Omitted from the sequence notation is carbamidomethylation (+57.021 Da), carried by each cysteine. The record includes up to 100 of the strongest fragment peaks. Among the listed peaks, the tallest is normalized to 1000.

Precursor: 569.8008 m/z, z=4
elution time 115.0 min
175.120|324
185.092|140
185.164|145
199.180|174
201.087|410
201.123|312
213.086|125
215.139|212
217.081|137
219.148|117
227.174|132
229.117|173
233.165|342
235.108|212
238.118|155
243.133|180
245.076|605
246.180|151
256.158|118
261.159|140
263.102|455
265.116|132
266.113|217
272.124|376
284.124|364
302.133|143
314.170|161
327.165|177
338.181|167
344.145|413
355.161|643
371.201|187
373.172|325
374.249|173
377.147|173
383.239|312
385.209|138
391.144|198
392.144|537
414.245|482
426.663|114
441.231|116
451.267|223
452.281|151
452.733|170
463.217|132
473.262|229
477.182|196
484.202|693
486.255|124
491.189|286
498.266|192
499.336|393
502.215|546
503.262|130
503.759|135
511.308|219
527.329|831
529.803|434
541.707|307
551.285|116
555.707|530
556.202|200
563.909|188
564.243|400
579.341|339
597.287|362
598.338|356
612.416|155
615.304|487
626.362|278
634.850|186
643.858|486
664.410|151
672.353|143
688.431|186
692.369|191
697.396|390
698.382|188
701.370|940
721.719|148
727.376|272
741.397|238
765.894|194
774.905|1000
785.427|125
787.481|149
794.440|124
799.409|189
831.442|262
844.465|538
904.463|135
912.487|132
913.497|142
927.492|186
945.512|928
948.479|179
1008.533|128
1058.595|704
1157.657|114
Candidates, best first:
* ETAAEILFDEVLTFAKDHVK 0.99
Theoretical neutral mass: 2275.1736 Da | Share of listed intensity explained: 60% | Cleavages seen: 16 of 19 | From protein: Protein mono-ADP-ribosyltransferase PARP9 (PARP9, Q8IXQ6) | Position in protein: 440-459 | Organism: Homo sapiens | Neutral mass: 2275.174 Da
Labelled peaks: y13^2 = 774.905 | y12^2 = 701.370 | y8 = 945.512 | y9 = 1058.595 | b5-18 = 484.202 | b4-18 = 355.161 | int. DE = 245.076 | b5 = 502.215 | y7 = 844.465 | int. FDE = 392.144 | b6 = 615.304 | y11^2 = 643.858 | int. FD = 263.102 | y9^2 = 529.803 | int. DEV = 344.145 | int. AE = 201.087 | y6 = 697.396 | int. AAE = 272.124 | b3-18 = 284.124 | b6-18 = 597.287 | int. LF-28 = 233.165 | y10^2 = 579.341 | b4 = 373.172 | int. EV-28 = 201.123 | y3 = 383.239 | y5 = 626.362 | y14^2 = 831.442 | y8^2 = 473.262 | int. LT = 215.139 | int. FD-28 = 235.108 | y13-18^2 = 765.894 | y4 = 498.266 | y12-18^2 = 692.369 | y11-18^2 = 634.850 | y8-18 = 927.492 | int. EI = 243.133 | int. IL-28 = 199.180 | int. EV = 229.117 | int. AEI = 314.170 | y2 = 246.180 | b3 = 302.133 | int. LF = 261.159 | int. AAEI = 385.209 | int. DE-28 = 217.081 | int. IL = 227.174 | b2-18 = 213.086 | y10 = 1157.657

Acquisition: The sample material stems from Homo sapiens. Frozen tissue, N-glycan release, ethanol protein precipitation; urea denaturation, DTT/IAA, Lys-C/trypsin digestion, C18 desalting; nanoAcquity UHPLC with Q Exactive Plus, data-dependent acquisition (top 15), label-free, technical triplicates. Sample details: material: lung tissue; clinical group: lung adenocarcinoma tumor; method: nanoLC-MS/MS, Q Exactive Plus, data-dependent, label-free. Enzyme used for proteolysis: trypsin. Fragmentation was carried out by HCD.